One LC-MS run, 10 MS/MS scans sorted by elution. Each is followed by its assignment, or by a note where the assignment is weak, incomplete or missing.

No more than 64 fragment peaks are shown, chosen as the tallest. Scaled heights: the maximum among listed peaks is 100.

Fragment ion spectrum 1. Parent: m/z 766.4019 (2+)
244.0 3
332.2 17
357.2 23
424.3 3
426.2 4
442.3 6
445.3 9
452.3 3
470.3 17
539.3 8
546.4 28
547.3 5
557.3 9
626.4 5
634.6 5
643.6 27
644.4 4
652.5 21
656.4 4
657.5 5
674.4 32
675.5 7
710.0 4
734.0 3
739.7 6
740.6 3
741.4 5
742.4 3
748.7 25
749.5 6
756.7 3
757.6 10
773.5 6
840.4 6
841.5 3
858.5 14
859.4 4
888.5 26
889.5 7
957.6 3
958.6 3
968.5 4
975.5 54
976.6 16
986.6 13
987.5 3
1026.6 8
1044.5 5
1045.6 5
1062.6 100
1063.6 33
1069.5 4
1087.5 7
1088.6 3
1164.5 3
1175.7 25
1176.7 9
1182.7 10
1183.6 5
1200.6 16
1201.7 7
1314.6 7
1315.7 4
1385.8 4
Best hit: LMEADIAIQ(+0.98)GDKVK
Confidence: 0.55
Alternatives: DLEEQIETELGKK (prob. 0.05)
The fragments do not clearly separate these candidates.
Peaks accounted for, assuming the first: 357.2 is y3-NH3+ or b3-NH3+, 445.3 is b4+, 546.4 is y5+, 547.3 is y5+ iso1, 657.5 is y6-H2O+, 710.0 is y13++, 757.6 is precursor-H2O++, 968.5 is b9-H2O+, 986.6 is b9+, 987.5 is b9+ iso1, 1026.6 is b10-NH3+, 1069.5 is y10-H2O+, 1087.5 is y10+, 1088.6 is y10+ iso1, 1385.8 is b13+

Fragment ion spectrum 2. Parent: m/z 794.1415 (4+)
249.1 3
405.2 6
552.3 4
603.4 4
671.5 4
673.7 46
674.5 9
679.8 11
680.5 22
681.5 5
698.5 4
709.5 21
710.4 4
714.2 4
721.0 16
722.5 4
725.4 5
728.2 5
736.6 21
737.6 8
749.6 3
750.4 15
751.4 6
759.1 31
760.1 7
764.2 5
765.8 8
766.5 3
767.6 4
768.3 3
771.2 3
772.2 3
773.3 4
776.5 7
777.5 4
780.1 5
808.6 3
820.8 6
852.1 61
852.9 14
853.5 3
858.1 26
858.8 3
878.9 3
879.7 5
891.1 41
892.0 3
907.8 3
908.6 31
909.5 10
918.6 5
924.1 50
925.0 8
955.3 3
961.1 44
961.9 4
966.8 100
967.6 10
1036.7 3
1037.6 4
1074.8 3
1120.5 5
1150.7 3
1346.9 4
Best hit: YIQVVYLHNNNISVVGSSDFC(+71.04)PPGHNTK
Confidence: 0.55
Peaks accounted for: 249.1 is a2+, 405.2 is b3+, 603.4 is b5+, 679.8 is b11++, 709.5 is y13++, 736.6 is b12++, 750.4 is y7+, 751.4 is y7+ iso1, 759.1 is y14++, 765.8 is y21+++, 766.5 is b6+, 780.1 is b13++, 808.6 is y15++, 852.1 is y16++, 858.1 is y23+++, 891.1 is y24+++, 908.6 is y17++, 924.1 is y25+++ or y8+, 966.8 is y26+++

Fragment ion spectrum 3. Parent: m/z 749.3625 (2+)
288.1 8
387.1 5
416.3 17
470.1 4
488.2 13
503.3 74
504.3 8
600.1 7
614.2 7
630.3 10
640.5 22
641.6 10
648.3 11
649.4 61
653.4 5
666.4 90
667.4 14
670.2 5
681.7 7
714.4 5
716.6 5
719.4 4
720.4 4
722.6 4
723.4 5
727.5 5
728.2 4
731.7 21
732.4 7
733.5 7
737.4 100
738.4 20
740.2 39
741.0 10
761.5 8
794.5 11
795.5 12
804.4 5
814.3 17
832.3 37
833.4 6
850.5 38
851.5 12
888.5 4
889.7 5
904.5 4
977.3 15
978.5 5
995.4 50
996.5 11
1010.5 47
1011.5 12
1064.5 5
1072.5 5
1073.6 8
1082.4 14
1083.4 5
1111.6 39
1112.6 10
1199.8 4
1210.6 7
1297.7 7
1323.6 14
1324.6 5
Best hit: GE(+14.02)WTC(+57.02)IAYSQLR
Confidence: 0.85
PTMs: methylation on E2 and carbamidomethylation on C5 | Molecular formula: C66H100N18O20S | Precursor mass error: +1.5 ppm | Intensity explained: 83% | Cleavages seen: 10 of 11
Peaks accounted for: 288.1 is y2+, 387.1 is b3+, 416.3 is y3+, 470.1 is b4-H2O+, 488.2 is b4+, 503.3 is y4+, 504.3 is y4+ iso1, 630.3 is b5-H2O+, 640.5 is y10-H2O++, 648.3 is b5+ or y5-H2O+, 649.4 is y10++, 666.4 is y5+, 667.4 is y5+ iso1, 719.4 is y6-H2O+, 737.4 is y6+, 738.4 is y6+ iso1, 740.2 is precursor-H2O++, 761.5 is b6+, 804.4 is a7+, 814.3 is b7-H2O+, 832.3 is b7+, 850.5 is y7+, 851.5 is y7+ iso1, 977.3 is b8-H2O+, 978.5 is b8-H2O+ iso1, 995.4 is b8+, 996.5 is b8+ iso1, 1010.5 is y8+, 1011.5 is y8+ iso1, 1064.5 is b9-H2O+, 1082.4 is b9+, 1083.4 is b9+ iso1, 1111.6 is y9+, 1112.6 is y9+ iso1, 1210.6 is b10+, 1297.7 is y10+, 1323.6 is b11+, 1324.6 is b11+ iso1

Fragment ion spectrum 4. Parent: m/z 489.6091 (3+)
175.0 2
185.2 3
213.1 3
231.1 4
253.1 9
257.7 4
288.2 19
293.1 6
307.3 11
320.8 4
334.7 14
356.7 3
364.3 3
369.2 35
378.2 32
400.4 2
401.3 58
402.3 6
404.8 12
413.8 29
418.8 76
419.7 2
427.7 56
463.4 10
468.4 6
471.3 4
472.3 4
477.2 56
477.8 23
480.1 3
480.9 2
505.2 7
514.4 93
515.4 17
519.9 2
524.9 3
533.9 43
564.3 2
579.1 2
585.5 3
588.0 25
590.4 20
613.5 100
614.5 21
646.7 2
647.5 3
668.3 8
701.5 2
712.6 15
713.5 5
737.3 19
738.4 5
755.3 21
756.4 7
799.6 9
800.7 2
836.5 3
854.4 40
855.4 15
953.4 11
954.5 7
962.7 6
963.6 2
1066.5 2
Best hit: RDLEIEVVLFHP
Confidence: 0.80
Peaks accounted for: 253.1 is y2+, 477.2 is y8++, 514.4 is b4+, 515.4 is b4+ iso1, 953.4 is y8+

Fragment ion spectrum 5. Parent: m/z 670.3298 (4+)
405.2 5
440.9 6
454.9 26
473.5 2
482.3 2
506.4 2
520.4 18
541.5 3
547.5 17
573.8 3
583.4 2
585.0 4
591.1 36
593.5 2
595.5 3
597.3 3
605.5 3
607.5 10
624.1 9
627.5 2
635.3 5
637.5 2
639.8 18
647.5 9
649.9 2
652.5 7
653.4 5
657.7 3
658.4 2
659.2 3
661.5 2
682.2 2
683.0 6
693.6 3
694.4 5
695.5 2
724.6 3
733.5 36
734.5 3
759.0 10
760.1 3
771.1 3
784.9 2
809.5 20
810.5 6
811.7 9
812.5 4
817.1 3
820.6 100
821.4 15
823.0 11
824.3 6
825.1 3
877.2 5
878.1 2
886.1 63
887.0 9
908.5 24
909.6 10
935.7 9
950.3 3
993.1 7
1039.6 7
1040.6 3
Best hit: none found

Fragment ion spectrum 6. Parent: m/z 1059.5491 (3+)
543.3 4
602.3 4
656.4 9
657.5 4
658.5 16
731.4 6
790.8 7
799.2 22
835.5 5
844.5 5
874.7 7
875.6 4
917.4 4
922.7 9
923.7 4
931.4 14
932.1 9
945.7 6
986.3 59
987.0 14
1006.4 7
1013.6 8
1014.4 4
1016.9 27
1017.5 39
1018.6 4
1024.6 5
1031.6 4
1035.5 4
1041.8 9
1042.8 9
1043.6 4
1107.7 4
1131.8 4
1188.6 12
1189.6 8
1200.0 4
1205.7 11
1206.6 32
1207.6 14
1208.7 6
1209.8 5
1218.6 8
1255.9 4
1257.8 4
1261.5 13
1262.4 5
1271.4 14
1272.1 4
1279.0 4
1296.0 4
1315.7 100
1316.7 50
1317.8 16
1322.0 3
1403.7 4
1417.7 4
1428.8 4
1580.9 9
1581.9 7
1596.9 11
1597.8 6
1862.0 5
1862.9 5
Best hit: VN(+0.98)SAYQDKVSLPNYPAIPSDATLEVQSLR
Confidence: 0.40
Alternatives: VNSAYQ(+0.98)DKVSLPNYPAIPSDATLEVQSLR (prob. 0.30); VNSAYQDKVSLPN(+0.98)YPAIPSDATLEVQSLR (prob. 0.05)
The peaks do not settle the modification site.
Peaks accounted for, assuming the first: 602.3 is y5+, 658.5 is y12++, 731.4 is y6+, 799.2 is y15++, 844.5 is y7+, 922.7 is b17-H2O++, 931.4 is b17++, 945.7 is y8+, 986.3 is y18++, 1006.4 is b9+, 1016.9 is y9+, 1042.8 is y19++, 1107.7 is b21-H2O++, 1131.8 is y10+, 1188.6 is b11-H2O+, 1200.0 is y22++, 1206.6 is b11+, 1207.6 is b11+ iso1, 1218.6 is y11+, 1315.7 is y12+, 1316.7 is y12+ iso1, 1417.7 is b13+, 1428.8 is y13+, 1580.9 is b14+, 1581.9 is b14+ iso1, 1596.9 is y15+, 1597.8 is y15+ iso1, 1862.0 is b17+, 1862.9 is b17+ iso1

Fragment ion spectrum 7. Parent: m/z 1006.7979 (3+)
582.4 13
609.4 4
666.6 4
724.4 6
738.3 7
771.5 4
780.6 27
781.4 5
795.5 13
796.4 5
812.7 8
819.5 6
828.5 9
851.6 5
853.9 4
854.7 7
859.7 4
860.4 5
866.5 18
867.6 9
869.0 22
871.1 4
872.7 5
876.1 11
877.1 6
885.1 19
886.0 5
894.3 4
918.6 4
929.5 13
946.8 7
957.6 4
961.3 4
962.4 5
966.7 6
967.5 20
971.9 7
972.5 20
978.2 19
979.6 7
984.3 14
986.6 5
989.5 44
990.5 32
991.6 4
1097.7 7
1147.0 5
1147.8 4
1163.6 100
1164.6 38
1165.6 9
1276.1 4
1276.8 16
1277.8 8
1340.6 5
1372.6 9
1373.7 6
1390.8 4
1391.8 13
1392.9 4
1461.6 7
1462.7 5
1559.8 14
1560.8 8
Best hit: none found

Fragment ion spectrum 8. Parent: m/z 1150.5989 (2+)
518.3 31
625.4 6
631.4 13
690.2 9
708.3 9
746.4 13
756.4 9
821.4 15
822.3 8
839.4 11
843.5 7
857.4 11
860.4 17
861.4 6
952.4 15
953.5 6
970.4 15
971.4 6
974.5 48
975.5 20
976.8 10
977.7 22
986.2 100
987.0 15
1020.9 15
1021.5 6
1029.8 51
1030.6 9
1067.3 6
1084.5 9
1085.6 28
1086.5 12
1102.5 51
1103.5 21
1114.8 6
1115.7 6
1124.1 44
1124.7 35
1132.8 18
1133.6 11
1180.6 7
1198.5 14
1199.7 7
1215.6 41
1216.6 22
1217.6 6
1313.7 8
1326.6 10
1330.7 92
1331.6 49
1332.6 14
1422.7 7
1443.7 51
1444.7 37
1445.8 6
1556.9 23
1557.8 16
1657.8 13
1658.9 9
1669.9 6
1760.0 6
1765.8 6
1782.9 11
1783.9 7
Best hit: EISPDTTLLDLQNNDISE(+14.02)LR
Confidence: 0.85
PTMs: methylation on E18 | Molecular formula: C97H162N26O38 | Precursor mass error: +12.6 ppm | Intensity explained: 74% | Cleavages seen: 13 of 19
Peaks accounted for: 518.3 is y4+, 625.4 is b6-H2O+, 631.4 is y5+, 746.4 is y6+, 839.4 is b8-H2O+, 843.5 is y7-NH3+, 857.4 is b8+, 860.4 is y7+, 861.4 is y7+ iso1, 952.4 is b9-H2O+, 953.5 is b9-H2O+ iso1, 970.4 is b9+, 971.4 is b9+ iso1, 974.5 is y8+, 975.5 is y8+ iso1, 986.2 is y17++, 1029.8 is y18++, 1084.5 is y9-H2O+, 1085.6 is b10+, 1086.5 is b10+ iso1, 1102.5 is y9+, 1103.5 is y9+ iso1, 1180.6 is b11-H2O+, 1215.6 is y10+, 1216.6 is y10+ iso1, 1326.6 is b12+, 1330.7 is y11+, 1331.6 is y11+ iso1, 1422.7 is b13-H2O+, 1443.7 is y12+, 1444.7 is y12+ iso1, 1556.9 is y13+, 1557.8 is y13+ iso1, 1657.8 is y14+, 1658.9 is y14+ iso1, 1669.9 is b15+, 1765.8 is b16-NH3+, 1782.9 is b16+, 1783.9 is b16+ iso1

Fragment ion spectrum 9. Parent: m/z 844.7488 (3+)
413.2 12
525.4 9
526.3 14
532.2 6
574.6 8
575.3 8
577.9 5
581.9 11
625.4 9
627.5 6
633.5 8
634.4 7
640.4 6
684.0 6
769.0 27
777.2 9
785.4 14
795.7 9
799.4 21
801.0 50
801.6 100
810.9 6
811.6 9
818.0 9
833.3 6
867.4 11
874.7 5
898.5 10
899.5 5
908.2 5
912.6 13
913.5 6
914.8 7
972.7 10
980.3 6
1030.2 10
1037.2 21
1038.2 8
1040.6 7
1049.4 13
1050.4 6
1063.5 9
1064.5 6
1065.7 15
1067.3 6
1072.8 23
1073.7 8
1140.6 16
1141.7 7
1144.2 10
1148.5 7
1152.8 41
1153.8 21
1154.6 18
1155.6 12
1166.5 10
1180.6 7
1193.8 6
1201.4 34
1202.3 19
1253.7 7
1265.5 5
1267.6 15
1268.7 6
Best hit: MPC(+57.02)AEDYLSVVLNQLC(+71.04)VLHEK
Confidence: 0.75
Peaks accounted for: 413.2 is y3+, 526.3 is y4+, 577.9 is y9++, 625.4 is y5+, 633.5 is b11++, 684.0 is y11++, 777.2 is y13++, 799.4 is y6+, 801.0 is y20+++, 810.9 is b14++, 867.4 is b15++, 912.6 is y7+, 913.5 is y7+ iso1, 972.7 is y16++, 980.3 is b8+, 1037.2 is y17++, 1040.6 is y8+, 1049.4 is b9-H2O+, 1050.4 is b9-H2O+ iso1, 1063.5 is y18-H2O++, 1067.3 is b9+, 1072.8 is y18++, 1148.5 is b10-H2O+, 1152.8 is y19++, 1154.6 is y9+, 1155.6 is y9+ iso1, 1166.5 is b10+, 1201.4 is y20++, 1265.5 is b11+, 1267.6 is y10+, 1268.7 is y10+ iso1

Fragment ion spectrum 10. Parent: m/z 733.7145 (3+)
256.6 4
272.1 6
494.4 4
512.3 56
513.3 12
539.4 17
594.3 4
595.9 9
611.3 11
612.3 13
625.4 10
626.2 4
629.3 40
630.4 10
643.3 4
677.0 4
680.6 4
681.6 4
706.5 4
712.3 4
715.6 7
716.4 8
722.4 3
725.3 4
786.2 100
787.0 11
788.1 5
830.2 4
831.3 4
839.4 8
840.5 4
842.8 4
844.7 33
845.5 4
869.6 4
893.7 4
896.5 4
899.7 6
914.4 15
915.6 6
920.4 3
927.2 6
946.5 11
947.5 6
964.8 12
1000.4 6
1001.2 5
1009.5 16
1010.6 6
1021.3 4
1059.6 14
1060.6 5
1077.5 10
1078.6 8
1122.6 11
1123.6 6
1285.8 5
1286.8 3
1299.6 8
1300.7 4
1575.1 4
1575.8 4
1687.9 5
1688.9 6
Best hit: not identified

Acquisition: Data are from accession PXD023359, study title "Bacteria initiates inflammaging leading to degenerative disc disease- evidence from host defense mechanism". Material from Homo sapiens was analysed. Sample conditions: clinical group: herniated disc. Peptides were generated by digestion with trypsin. The fragmentation method was CID, and the measurements were made on LTQ Orbitrap Velos. Fragment tolerance: 0.5 m/z.